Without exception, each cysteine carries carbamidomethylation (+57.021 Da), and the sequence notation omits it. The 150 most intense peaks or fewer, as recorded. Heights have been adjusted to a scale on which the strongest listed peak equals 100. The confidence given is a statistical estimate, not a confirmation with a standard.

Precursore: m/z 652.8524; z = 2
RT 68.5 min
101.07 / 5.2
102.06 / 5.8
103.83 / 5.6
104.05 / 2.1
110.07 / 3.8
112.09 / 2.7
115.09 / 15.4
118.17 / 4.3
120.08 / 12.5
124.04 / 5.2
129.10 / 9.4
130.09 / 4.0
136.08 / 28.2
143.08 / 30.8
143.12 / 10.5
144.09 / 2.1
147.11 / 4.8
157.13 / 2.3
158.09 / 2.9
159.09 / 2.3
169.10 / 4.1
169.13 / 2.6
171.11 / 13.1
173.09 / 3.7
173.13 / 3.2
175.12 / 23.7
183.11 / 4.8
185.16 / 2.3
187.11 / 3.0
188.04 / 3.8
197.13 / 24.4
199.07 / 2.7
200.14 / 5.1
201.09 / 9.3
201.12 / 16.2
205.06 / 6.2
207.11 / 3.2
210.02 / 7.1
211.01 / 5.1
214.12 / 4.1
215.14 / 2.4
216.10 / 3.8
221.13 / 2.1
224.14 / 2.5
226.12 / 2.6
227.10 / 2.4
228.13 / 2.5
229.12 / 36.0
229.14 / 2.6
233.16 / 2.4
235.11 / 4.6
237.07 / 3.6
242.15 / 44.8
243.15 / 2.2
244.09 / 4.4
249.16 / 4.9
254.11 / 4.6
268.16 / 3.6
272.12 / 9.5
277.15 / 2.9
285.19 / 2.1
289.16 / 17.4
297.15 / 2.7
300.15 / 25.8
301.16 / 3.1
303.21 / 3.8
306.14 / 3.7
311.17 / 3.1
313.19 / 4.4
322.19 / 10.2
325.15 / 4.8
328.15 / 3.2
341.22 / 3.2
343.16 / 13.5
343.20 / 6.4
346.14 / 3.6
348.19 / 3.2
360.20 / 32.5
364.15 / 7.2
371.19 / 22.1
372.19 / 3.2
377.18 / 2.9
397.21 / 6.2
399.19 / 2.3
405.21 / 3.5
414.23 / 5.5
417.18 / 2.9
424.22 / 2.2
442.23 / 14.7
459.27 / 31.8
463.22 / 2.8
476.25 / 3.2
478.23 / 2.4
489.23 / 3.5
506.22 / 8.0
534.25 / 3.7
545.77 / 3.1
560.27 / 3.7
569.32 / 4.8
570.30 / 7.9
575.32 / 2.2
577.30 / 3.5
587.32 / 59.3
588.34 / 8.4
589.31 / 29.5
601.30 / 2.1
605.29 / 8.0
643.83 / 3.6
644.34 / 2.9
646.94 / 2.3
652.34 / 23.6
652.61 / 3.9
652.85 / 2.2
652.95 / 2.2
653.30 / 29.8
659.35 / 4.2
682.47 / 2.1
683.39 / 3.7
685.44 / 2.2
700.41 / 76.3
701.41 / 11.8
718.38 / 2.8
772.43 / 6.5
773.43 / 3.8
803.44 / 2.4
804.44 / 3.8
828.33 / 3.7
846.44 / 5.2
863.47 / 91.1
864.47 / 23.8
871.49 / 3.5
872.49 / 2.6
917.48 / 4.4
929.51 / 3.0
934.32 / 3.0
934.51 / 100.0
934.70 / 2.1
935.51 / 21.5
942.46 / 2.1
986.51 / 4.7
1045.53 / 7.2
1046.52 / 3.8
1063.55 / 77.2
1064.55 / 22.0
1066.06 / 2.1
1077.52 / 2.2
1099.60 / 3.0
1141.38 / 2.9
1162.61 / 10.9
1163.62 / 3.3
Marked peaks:
  175.12 y1
  289.16 y2
  360.20 y3
  459.27 y4
  587.32 y5
  700.41 y6
  863.47 y7
  934.51 y8
  1063.55 y9
  143.08 b2
  242.15 b3
  371.19 b4
  442.23 b5
  605.29 b6
  718.38 b7
  846.44 b8
  158.09 y1-NH3
  570.30 y5-NH3
  683.39 y6-NH3
  917.48 y8-NH3
  224.14 b3-H2O
  424.22 b5-H2O
  115.09 a2
  343.20 a4
  414.23 a5
  577.30 a6
  652.85 parent²⁺
  143.12 AV-CO internal
  171.11 AV internal
  173.09 EA-CO internal
  200.14 QV-CO internal
  201.09 EA internal
  201.12 VE-CO internal
  207.11 AY-CO internal
  228.13 QV internal
  229.12 VE internal
  235.11 AY internal
  249.16 YL-CO internal
  277.15 YL internal
  300.15 AVE internal
  341.22 LQV internal
  346.14 EAY-H2O internal
  364.15 EAY internal
  405.21 YLQ internal
  463.22 VEAY internal
  476.25 AYLQ internal
  101.07 immonium Q
  102.06 immonium E
  112.09 immonium R-NH3
  136.08 immonium Y
  144.09 b2 iso1
  243.15 b3 iso1
  301.16 AVE internal iso1
  372.19 b4 iso1
  701.41 y6 iso1
  864.47 y7 iso1
  935.51 y8 iso1
  1064.55 y9 iso1
Top hit: AAVEAYLQVANR (99%)
Modified residues: none
Precursor error: +1.4 ppm
Intensity explained: 68%
Cleavages seen: 10 of 11
Observed mass: 1303.690 Da

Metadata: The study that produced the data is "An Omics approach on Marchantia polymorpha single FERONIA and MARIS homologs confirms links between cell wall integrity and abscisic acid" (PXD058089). The origin of the sample is Marchantia polymorpha. Recorded for this sample: run type: fraction series; material: thallus with rhizoids; pooled conditions: Tak-1, Tak-2, Mpfer-1, Mpmri-1; extract: strong cation exchange fractionation; fraction: SCX fraction 7. Enzyme: trypsin. Instrument: Q Exactive Plus, HCD.